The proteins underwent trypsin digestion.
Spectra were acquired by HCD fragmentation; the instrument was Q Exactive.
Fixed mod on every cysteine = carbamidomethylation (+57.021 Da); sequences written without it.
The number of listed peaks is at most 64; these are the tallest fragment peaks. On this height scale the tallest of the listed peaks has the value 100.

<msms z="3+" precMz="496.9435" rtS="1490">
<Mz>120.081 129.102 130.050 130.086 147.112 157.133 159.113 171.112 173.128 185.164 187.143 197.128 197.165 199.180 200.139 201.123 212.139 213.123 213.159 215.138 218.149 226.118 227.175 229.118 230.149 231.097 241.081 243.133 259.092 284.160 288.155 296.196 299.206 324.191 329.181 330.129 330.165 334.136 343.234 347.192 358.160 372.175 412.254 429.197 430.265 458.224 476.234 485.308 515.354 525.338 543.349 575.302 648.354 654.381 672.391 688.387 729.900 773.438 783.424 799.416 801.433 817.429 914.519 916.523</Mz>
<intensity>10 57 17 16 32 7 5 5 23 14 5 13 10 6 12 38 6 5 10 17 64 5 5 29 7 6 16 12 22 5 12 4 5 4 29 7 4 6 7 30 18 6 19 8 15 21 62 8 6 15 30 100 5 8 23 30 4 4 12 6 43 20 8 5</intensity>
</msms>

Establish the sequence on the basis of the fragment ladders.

Neutral mass 1487.809 Da (precursor m/z 496.9435, 3+).

Start at 19.018 (water plus a proton) and follow the y series from the C-terminus:
y1 147.112: +128.094 = K
y2 218.149: +71.037 = A
y3 347.192: +129.043 = E
y4 476.234: +129.042 = E
y5 575.302: +99.068 = V
y6 688.387: +113.085 = L/I
y7 817.429: +129.042 = E
How far from the last y ion to MH+? 671.39 = an unassigned stretch

b series read N-terminus first; origin at a proton (1.007):
b2 230.149: +229.142 = perhaps K + T (order unknown)
b3 343.234: +113.085 = L/I
b4 430.265: +87.031 = S
b5 543.349: +113.084 = L/I
b6 672.391: +129.042 = E
b7 801.433: +129.042 = E
b8 914.519: +113.086 = L/I

That gives <gap 229.142>LSLEELVEEAK; these steps do not settle the rest. Any L could be I.

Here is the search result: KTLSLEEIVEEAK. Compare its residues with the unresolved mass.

The gap of 229.142 is KT, calculated 229.143.
The peptide's calculated mass is 1487.808 Da.

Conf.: very high, 99%
Matched peaks:
| m/z | ion |
|---|---|
| 129.102 | y1-H2O |
| 130.086 | y1-NH3 |
| 147.112 | y1 |
| 185.164 | internal IV-CO |
| 187.143 | internal TL-CO |
| 197.128 | internal TL-H2O |
| 200.139 | y2-H2O |
| 201.123 | y2-NH3 |
| 212.139 | b2-H2O |
| 213.123 | b2-NH3 |
| 213.159 | internal IV |
| 215.138 | internal TL |
| 218.149 | y2 |
| 229.118 | internal VE |
| 230.149 | b2 |
| 231.097 | internal EE-CO |
| 241.081 | internal EE-H2O |
| 243.133 | internal LE |
| 259.092 | internal EE |
| 288.155 | y5^2 |
| 329.181 | y3-H2O |
| 330.129 | internal EEA |
| 330.165 | y3-NH3 |
| 343.234 | b3 |
| 347.192 | y3 |
| 358.160 | internal VEE |
| 372.175 | internal LEE |
| 412.254 | b4-H2O |
| 429.197 | internal VEEA |
| 430.265 | b4 |
| 458.224 | y4-H2O |
| 476.234 | y4 |
| 515.354 | a5 |
| 525.338 | b5-H2O |
| 543.349 | b5 |
| 575.302 | y5 |
| 654.381 | b6-H2O |
| 672.391 | b6 |
| 688.387 | y6 |
| 773.438 | a7 |
| 783.424 | b7-H2O |
| 799.416 | y7-H2O |
| 801.433 | b7 |
| 817.429 | y7 |
| 914.519 | b8 |